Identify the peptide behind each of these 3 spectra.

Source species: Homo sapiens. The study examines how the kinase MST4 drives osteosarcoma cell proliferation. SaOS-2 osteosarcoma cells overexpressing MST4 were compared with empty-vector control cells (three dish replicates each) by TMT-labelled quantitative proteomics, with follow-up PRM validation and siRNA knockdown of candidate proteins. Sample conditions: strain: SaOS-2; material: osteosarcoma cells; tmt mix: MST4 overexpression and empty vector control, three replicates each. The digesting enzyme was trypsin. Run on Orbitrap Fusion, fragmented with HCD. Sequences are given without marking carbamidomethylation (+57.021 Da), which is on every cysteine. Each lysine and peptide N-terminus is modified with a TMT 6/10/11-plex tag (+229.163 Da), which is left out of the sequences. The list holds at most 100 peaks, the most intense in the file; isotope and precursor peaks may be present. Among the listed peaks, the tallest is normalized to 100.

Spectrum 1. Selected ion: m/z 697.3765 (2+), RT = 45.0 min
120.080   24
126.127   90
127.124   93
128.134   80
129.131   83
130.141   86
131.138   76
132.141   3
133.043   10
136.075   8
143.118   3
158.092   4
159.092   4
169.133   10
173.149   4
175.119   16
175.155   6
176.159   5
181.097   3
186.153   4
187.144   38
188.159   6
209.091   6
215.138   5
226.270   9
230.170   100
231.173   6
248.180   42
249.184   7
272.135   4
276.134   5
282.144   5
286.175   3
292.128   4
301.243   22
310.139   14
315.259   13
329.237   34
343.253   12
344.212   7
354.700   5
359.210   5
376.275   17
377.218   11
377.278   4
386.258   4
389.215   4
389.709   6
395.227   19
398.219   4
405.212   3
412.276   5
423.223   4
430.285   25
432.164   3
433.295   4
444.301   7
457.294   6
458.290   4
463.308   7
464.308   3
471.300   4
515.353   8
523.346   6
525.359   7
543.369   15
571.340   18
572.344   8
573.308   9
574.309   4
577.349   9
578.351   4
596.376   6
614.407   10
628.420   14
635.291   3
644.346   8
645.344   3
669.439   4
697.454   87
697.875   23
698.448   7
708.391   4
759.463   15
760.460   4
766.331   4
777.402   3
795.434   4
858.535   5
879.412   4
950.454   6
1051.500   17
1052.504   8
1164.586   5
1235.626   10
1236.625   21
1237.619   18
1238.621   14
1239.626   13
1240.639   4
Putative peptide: ITALMVSCNR
Posterior probability: 99%
Lower-ranked matches: n/a
Precursor error: -2.6 ppm | From protein: C-Jun-amino-terminal kinase-interacting protein 4 (SPAG9, O60271) | Position in protein: 1148-1157 | Protein's organism: Homo sapiens | Neutral mass: 1392.738 Da
Matched peaks:
| m/z | ion |
|---|---|
| 230.170 | tag ion |
| 127.124 | reporter ion |
| 126.127 | reporter ion |
| 130.141 | reporter ion |
| 129.131 | reporter ion |
| 128.134 | reporter ion |
| 131.138 | reporter ion |
| 1051.500 | y9 |
| 175.119 | y1 |
| 759.463 | b5 |
| 628.420 | b4 |
| 315.259 | a1 |
| 343.253 | b1 |
| 133.043 | C(cam) immonium |
| 1052.504 | y9 M+1 |
| 444.301 | b2 |
| 231.173 | tag ion M+1 |
| 950.454 | y8 |
| 858.535 | b6 |
| 158.092 | y1-NH3 |
| 879.412 | y7 |
| 760.460 | b5 M+1 |
| 272.135 | y2-NH3 |
| 766.331 | y6 |
| 432.164 | y3-NH3 |
| 132.141 | reporter ion M+1 |
| 635.291 | y5 |

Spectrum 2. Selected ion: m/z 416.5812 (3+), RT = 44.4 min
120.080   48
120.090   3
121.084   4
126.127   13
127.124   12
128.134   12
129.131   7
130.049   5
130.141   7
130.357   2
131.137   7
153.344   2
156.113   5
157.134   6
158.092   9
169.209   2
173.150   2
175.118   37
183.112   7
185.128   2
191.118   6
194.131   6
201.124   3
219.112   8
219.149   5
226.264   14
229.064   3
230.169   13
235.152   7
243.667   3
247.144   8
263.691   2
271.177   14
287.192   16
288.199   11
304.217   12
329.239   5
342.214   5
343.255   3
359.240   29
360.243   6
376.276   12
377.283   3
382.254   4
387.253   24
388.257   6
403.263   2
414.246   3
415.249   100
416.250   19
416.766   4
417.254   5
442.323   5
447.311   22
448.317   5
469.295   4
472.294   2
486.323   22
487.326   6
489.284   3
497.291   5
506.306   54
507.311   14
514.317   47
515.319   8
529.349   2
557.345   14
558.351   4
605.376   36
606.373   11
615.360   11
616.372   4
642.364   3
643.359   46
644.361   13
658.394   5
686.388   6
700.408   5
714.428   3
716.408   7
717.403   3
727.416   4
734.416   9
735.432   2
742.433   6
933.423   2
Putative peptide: GQVEVFALR
Posterior probability: 99%
Lower-ranked matches: n/a
Precursor error: -1.5 ppm | From protein: Glutamate-rich WD repeat-containing protein 1 (GRWD1, Q9BQ67) | Position in protein: 173-181 | Protein's organism: Homo sapiens | Neutral mass: 1246.722 Da
Matched peaks:
| m/z | ion |
|---|---|
| 506.306 | y4 |
| 120.080 | F immonium |
| 514.317 | b3 |
| 643.359 | b4 |
| 175.118 | y1 |
| 605.376 | y5 |
| 359.240 | y3 |
| 387.253 | a2 |
| 486.323 | a3 |
| 287.192 | b1 |
| 507.311 | y4 M+1 |
| 271.177 | y2-NH3 |
| 230.169 | tag ion |
| 644.361 | b4 M+1 |
| 126.127 | reporter ion |
| 127.124 | reporter ion |
| 128.134 | reporter ion |
| 288.199 | y2 |
| 734.416 | y6 |
| 158.092 | y1-NH3 |
| 515.319 | b3 M+1 |
| 219.112 | int(FA) |
| 247.144 | int(VF) |
| 129.131 | reporter ion |
| 130.141 | reporter ion |
| 131.137 | reporter ion |
| 716.408 | y6-H2O |
| 157.134 | int(AL-CO) |
| 360.243 | y3 M+1 |
| 742.433 | b5 |
| 191.118 | int(FA-CO) |
| 487.326 | a3 M+1 |
| 388.257 | a2 M+1 |
| 342.214 | y3-NH3 |
| 219.149 | int(VF-CO) |
| 497.291 | b3-NH3 |
| 121.084 | F immonium M+1 |
| 489.284 | y4-NH3 |
| 714.428 | a5 |
| 185.128 | int(AL) |

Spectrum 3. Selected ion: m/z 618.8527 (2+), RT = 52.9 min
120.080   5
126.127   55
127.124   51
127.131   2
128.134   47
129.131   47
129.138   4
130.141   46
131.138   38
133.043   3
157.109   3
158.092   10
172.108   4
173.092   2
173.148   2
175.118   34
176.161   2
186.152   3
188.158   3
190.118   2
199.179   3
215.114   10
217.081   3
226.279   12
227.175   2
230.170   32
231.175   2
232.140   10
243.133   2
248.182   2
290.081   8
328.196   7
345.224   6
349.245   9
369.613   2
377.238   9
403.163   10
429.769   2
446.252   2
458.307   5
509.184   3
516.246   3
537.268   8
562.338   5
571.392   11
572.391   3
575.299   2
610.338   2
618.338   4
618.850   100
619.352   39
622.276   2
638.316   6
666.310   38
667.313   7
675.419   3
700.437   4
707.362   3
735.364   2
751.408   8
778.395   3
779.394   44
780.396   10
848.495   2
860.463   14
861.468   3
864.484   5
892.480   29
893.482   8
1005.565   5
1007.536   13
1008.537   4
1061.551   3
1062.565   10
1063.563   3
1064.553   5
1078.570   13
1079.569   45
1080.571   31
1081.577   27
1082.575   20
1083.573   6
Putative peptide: FCELLIGR
Posterior probability: 99%
Lower-ranked matches: n/a
Precursor error: +0.7 ppm | From protein: Ankyrin repeat domain-containing protein 17 (ANKRD17, O75179) | Position in protein: 1335-1342 | Protein's organism: Homo sapiens | Neutral mass: 1235.691 Da
Matched peaks:
| m/z | ion |
|---|---|
| 618.850 | parent++ |
| 126.127 | reporter ion |
| 127.124 | reporter ion |
| 129.131 | reporter ion |
| 128.134 | reporter ion |
| 130.141 | reporter ion |
| 779.394 | b4 |
| 619.352 | parent++ M+1 |
| 666.310 | b3 |
| 131.138 | reporter ion |
| 175.118 | y1 |
| 230.170 | tag ion |
| 892.480 | b5 |
| 860.463 | y7 |
| 571.392 | y5 |
| 232.140 | y2 |
| 780.396 | b4 M+1 |
| 403.163 | int(CEL) |
| 215.114 | y2-NH3 |
| 158.092 | y1-NH3 |
| 349.245 | a1 |
| 377.238 | b1 |
| 537.268 | b2 |
| 893.482 | b5 M+1 |
| 290.081 | int(CE) |
| 328.196 | y3-NH3 |
| 667.313 | b3 M+1 |
| 638.316 | a3 |
| 345.224 | y3 |
| 1005.565 | b6 |
| 864.484 | a5 |
| 120.080 | F immonium |
| 458.307 | y4 |
| 700.437 | y6 |
| 129.138 | reporter ion |
| 572.391 | y5 M+1 |
| 133.043 | C(cam) immonium |
| 157.109 | y1-H2O |
| 861.468 | y7 M+1 |
| 516.246 | int(CELL) |
| 199.179 | int(LL-CO) |
| 127.131 | reporter ion |
| 610.338 | parent-NH3++ |
| 227.175 | int(LL) |
| 243.133 | int(EL) |
| 231.175 | tag ion M+1 |